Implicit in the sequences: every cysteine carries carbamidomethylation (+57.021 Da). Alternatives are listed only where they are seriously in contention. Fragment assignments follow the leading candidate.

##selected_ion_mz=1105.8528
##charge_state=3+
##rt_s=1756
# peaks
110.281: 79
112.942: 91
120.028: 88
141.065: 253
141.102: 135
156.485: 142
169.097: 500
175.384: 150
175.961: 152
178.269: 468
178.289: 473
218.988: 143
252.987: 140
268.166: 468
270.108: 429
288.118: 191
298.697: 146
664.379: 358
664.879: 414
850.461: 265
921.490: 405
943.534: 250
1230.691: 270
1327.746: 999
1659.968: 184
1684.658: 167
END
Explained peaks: [(850.461, "y_7+"), (921.490, "y_8+ +A"), (1230.691, "y_11+ +PVI"), (1327.746, "y_12+ +P"), (664.379, "y_12++"), (288.118, "b_3+ +GTE"), (141.065, "b_2-H2O+"), (270.108, "b_3-H2O+"), (141.102, "int(AP-CO)"), (169.097, "int(AP)"), (268.166, "int(PAV)"), (664.879, "y_12++ 13C")]
Putative peptide: GTEAPAVVTEEEDDDEETAPPVIAPRPDHTK
Confidence: 60%
Competing matches: other, 40%
Observed mass: 3314.537 Da

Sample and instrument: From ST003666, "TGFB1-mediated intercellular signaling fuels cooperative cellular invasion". The sample originates from Homo sapiens. Conditioned media from leader and follower cultures; label-free LC-MS/MS proteomics on Orbitrap Fusion Lumos, searched against human UniProtKB/Swiss-Prot. Experimental condition: material: conditioned medium; strain: leader subpopulation. Digestion: trypsin. Acquisition details: instrument Thermo Orbitrap Fusion Lumos Tribrid, fragmentation HCD.